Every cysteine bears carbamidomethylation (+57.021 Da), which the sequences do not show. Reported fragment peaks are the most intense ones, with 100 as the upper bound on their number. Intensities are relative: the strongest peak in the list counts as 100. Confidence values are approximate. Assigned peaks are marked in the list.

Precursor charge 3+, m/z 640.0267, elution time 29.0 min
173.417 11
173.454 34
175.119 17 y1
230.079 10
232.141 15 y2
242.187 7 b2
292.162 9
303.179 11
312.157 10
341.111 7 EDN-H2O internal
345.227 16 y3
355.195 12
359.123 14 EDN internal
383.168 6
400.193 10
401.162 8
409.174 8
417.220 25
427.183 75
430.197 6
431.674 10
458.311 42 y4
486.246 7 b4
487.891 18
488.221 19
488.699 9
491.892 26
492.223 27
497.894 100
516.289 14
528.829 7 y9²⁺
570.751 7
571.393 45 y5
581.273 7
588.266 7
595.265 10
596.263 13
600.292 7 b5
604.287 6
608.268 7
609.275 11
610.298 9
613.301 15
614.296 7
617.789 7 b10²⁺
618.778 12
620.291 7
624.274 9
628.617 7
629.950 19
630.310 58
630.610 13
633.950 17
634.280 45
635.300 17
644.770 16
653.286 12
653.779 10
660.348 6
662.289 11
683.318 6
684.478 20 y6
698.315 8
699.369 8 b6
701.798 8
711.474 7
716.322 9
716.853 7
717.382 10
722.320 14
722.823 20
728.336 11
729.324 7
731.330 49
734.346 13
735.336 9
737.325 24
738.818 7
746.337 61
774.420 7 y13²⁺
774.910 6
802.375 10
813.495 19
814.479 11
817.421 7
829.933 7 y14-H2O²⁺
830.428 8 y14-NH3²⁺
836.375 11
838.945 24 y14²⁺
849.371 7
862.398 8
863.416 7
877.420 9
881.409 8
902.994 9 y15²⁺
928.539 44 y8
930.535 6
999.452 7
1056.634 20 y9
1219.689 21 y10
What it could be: {"LKEDNVYKDEIILLGR": 0.99}
Modifications: none | Chemical formula: C86H144N22O27 | Calculated mass: 1917.0571 Da | Backbone bonds with an ion: 14 of 15 | Taxon: Fusobacterium nucleatum | Measured neutral mass: 1917.058 Da

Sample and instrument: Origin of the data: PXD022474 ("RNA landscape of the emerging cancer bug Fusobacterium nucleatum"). The sample was sourced from Fusobacterium nucleatum subsp. nucleatum ATCC 23726. Sample details: strain: ATCC 23726. The proteins had been digested by trypsin. Run on Orbitrap Fusion, fragmented with HCD.